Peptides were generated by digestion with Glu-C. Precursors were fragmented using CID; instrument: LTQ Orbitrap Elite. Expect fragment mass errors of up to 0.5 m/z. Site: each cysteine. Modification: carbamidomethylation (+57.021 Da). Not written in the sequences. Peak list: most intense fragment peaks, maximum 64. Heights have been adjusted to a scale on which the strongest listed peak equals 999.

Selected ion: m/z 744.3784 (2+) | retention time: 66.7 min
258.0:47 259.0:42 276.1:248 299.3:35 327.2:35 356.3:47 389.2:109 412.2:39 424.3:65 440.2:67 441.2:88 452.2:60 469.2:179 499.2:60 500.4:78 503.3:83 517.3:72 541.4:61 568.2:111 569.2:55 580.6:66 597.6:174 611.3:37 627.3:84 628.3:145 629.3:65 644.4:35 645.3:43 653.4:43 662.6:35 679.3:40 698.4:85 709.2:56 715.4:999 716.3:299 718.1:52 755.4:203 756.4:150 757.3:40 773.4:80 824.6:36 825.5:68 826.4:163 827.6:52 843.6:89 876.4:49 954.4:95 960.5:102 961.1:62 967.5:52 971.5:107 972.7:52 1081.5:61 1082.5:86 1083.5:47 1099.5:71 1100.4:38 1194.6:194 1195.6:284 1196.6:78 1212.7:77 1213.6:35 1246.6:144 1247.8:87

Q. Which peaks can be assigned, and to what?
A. 276.1 [y2+ +KE] | 503.3 [y4+ +NI] | 715.4 [y6+ +PD] | 971.5 [y8+ +QQ] | 1246.6 [y10+ +FQ] | 517.3 [b4+] | 645.3 [b5+ +Q] | 773.4 [b6+ +Q] | 1212.7 [b10+] | 698.4 [y6-NH3+] | 826.4 [y7-NH3+] | 954.4 [y8-NH3+] | 499.2 [b4-H2O+] | 627.3 [b5-H2O+] | 628.3 [b5-NH3+] | 755.4 [b6-H2O+] | 967.5 [b8-H2O+] | 1194.6 [b10-H2O+] | 1195.6 [b10-NH3+] | 389.2 [y3+ or b3+] | 1082.5 [b9-NH3+ or y9-NH3+] | 629.3 [b5-NH3+ isotope] | 716.3 [y6+ isotope] | 827.6 [y7-NH3+ isotope] | 972.7 [y8+ isotope] | 1196.6 [b10-NH3+ isotope] | 1213.6 [b10+ isotope]

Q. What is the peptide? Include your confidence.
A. QLFQQQPDNIKE
Probability correct: 99%

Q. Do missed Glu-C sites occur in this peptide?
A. Missed sites: 0.